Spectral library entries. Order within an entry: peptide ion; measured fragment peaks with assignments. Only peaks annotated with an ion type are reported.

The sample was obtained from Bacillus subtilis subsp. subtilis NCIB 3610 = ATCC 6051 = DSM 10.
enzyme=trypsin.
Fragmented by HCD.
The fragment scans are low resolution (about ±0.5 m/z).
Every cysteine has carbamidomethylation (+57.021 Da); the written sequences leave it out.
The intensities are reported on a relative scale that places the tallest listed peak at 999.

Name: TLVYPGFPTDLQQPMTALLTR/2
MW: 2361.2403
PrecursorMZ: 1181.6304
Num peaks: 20
215.18 672 b2
276.22 95 y2
296.27 46 b3-H2O
314.18 999 b3
389.13 60 y3
449.21 59 a4
459.13 48 b4-H2O
477.15 113 b4
502.24 68 y4
573.25 91 y5
674.39 48 y6
750.31 54 a7
760.34 44 b7-H2O
778.33 113 b7
793.29 334 y14++
902.50 497 y8
903.61 302 y8 isotope
1025.34 318 y18++
1030.41 145 y9
1158.59 100 y10
Certainty: confident, 99%

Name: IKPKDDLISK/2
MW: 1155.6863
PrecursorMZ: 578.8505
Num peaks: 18
216.11 78 y2-H2O
225.17 39 b2-NH3
234.16 210 y2
242.22 230 b2
347.05 47 y3
449.27 32 b4-H2O
458.40 503 y8++
460.23 45 y4
522.48 211 y9++
575.29 48 y5
690.27 84 y6
691.17 22 y6 isotope
810.44 39 b7
818.49 84 y7
897.38 53 y8-H2O
915.44 999 y8
916.51 384 y8 isotope
923.47 21 b8
Certainty: confident, 99%

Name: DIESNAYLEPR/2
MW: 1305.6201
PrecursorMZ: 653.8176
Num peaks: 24
201.06 999 a2
229.15 238 b2
255.11 92 y2-NH3
272.19 592 y2
340.06 56 b3-H2O
358.12 116 b3
383.11 71 y3-H2O
384.10 139 y3-NH3
401.15 127 y3
496.21 56 y4-H2O
514.23 257 y4
596.17 60 y10++
612.25 228 b6-H2O
630.18 73 b6
677.24 331 y5
678.33 98 y5 isotope
748.33 254 y6
862.32 170 y7
863.26 116 y7 isotope
949.37 364 y8
950.38 165 y8 isotope
1061.48 63 y9-NH3
1078.40 278 y9
1079.44 200 y9 isotope
Certainty: confident, 99%